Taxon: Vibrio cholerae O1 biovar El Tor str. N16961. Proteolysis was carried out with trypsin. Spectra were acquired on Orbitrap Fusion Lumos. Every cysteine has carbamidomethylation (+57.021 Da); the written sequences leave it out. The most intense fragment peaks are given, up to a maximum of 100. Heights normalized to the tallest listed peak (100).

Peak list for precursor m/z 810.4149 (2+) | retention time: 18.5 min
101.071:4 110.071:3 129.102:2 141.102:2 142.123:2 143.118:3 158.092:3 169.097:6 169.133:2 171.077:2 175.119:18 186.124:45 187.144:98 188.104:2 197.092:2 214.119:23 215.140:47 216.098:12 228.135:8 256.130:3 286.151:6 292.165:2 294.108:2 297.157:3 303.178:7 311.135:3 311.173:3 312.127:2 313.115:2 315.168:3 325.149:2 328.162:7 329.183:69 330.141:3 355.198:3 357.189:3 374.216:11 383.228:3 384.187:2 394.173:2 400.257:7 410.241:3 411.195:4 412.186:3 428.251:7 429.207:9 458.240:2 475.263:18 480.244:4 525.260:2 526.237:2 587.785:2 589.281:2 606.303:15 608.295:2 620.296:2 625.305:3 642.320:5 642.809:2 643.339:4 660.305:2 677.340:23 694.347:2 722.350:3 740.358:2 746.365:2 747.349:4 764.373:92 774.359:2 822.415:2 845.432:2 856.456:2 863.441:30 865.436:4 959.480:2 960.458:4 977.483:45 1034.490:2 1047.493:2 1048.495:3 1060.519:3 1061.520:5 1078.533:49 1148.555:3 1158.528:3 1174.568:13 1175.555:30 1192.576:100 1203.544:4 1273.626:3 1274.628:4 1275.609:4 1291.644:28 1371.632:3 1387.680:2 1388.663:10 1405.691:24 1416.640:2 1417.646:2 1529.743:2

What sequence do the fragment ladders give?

The precursor at m/z 810.4149, charge 2+, has a neutral mass of 1618.815 Da.

Reading the y ions from the C-terminus, with water plus a proton (19.018) as the start:
y1 175.119: +156.101 = R
y2 303.178: +128.059 = Q
y3 374.216: +71.038 = A
y4 475.263: +101.047 = T
y5 606.303: +131.040 = M
y6 677.340: +71.037 = A
y7 764.373: +87.033 = S
y8 863.441: +99.068 = V
y9 977.483: +114.042 = N
y10 1078.533: +101.050 = T
y11 1192.576: +114.043 = N
y12 1291.644: +99.068 = V
y13 1405.691: +114.047 = N
Interval from the last y ion to the full peptide (MH+): 214.13 = a mass that would fit L/I + T

b series, read from the N-terminus, beginning at a proton (1.007):
b2 215.140: +214.133 = a mass that would fit L/I + T
b3 329.183: +114.043 = N
b4 428.251: +99.068 = V
b6 643.339: +215.088 = a mass that would fit N + T, or Q + S
b8 856.456: +213.117 = a mass that would fit G + R, or N + V

That gives [gap 214.133]NVNTNVSAMTAQR; these steps do not settle the rest.

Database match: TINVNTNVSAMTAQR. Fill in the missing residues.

214.133: TI, 214.132 by calculation
The peptide's calculated mass is 1618.810 Da.

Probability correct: 0.99
Annotation: 175.119: y_1 | 303.178: y_2 | 374.216: y_3 | 475.263: y_4 | 606.303: y_5 | 677.340: y_6 | 764.373: y_7 | 863.441: y_8 | 977.483: y_9 | 1078.533: y_10 | 1192.576: y_11 | 1291.644: y_12 | 1405.691: y_13 | 215.140: b_2 | 329.183: b_3 | 428.251: b_4 | 643.339: b_6 | 856.456: b_8 | 158.092: y_1-NH3 | 286.151: y_2-NH3 | 357.189: y_3-NH3 | 458.240: y_4-NH3 | 589.281: y_5-NH3 | 746.365: y_7-H2O | 747.349: y_7-NH3 | 845.432: y_8-H2O | 959.480: y_9-H2O | 960.458: y_9-NH3 | 480.244: y_9-H2O 2+ | 1060.519: y_10-H2O | 1174.568: y_11-H2O | 1175.555: y_11-NH3 | 587.785: y_11-H2O 2+ | 1273.626: y_12-H2O | 1274.628: y_12-NH3 | 1387.680: y_13-H2O | 1388.663: y_13-NH3 | 694.347: y_13-H2O 2+ | 311.173: b_3-H2O | 410.241: b_4-H2O | 740.358: b_7-NH3 | 187.144: a_2 | 400.257: a_4 | 186.124: internal NV-CO | 188.104: internal NT-CO | 214.119: internal NV | 216.098: internal NT | 228.135: internal IN | 297.157: internal VNT-H2O | 315.168: internal VNT | 328.162: internal NVN | 330.141: internal NTN | 429.207: internal NVNT | 101.071: imm Q